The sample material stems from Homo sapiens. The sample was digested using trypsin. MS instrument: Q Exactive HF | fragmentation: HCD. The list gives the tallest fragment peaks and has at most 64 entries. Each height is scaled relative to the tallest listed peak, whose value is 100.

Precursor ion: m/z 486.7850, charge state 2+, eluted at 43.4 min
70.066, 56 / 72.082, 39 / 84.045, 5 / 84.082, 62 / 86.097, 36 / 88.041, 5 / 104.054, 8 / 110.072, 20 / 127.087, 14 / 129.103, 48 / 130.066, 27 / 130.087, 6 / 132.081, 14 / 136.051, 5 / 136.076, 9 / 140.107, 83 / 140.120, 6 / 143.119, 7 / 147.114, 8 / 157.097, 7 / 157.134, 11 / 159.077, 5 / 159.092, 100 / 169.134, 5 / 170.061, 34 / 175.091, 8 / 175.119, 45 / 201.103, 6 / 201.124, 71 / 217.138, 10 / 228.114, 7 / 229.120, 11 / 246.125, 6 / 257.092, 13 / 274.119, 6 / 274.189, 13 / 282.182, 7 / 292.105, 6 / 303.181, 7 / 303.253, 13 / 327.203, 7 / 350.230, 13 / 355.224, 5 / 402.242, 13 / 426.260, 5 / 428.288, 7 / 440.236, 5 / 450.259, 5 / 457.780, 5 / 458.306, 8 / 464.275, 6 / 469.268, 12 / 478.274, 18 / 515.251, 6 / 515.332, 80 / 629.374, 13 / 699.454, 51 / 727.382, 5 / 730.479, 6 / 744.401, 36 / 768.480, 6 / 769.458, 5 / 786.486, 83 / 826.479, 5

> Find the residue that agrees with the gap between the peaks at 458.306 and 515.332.
Subtraction gives 57.026, which matches the residue mass of glycine (G) (57.021).

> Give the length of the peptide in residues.
Length: 7 residues.

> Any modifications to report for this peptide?
Yes, list propionylation on K3 and propionylation on K5.

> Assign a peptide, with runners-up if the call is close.
#1 WSK(prop)GK(prop)VR (confidence 90%)

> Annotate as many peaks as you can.
m/z 72.082: V immonium
m/z 159.092: W immonium
m/z 175.119: y1
m/z 246.125: a2
m/z 274.119: b2
m/z 274.189: y2
m/z 350.230: y5^2
m/z 440.236: b3-H2O
m/z 458.306: y3
m/z 478.274: precursor-NH3^2
m/z 515.332: y4
m/z 699.454: y5
m/z 768.480: y6-H2O
m/z 769.458: y6-NH3
m/z 786.486: y6

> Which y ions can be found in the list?
y1, y2, y3, y4, y5 and y6.